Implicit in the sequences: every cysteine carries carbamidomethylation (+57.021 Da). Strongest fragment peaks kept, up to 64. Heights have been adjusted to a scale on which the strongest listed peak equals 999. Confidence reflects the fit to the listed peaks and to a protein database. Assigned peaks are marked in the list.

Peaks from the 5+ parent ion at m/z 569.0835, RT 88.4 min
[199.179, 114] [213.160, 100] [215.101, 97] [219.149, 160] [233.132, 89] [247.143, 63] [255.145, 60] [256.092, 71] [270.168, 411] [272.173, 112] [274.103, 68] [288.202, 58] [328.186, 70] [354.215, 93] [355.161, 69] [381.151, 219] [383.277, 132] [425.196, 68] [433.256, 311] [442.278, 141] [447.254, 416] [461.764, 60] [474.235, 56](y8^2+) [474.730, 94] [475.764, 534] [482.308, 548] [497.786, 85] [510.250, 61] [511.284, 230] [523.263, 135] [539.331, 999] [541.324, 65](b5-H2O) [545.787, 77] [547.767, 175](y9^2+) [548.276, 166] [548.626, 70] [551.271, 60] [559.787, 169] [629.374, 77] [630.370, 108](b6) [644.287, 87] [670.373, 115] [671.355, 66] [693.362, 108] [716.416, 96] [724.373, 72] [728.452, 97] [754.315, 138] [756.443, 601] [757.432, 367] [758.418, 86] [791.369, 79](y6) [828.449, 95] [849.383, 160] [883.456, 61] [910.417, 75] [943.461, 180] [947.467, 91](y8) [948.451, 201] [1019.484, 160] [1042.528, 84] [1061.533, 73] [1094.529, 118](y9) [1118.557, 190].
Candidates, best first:
1. KVIMSAPSKDDTPMFVFGVNHETYK 60%
2. other 40%
Observed mass: 2840.381 Da

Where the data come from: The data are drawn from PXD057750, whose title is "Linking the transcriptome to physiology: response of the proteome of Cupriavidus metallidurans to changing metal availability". The sample comes from Cupriavidus metallidurans CH34. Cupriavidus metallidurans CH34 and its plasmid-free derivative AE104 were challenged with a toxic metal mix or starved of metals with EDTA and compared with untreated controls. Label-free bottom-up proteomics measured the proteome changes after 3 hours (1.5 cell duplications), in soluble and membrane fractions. Experimental condition: medium: Tris-buffered mineral salt medium with sodium gluconate. The digest was prepared with trypsin. MS instrument: Orbitrap Exploris 480 | fragmentation: HCD.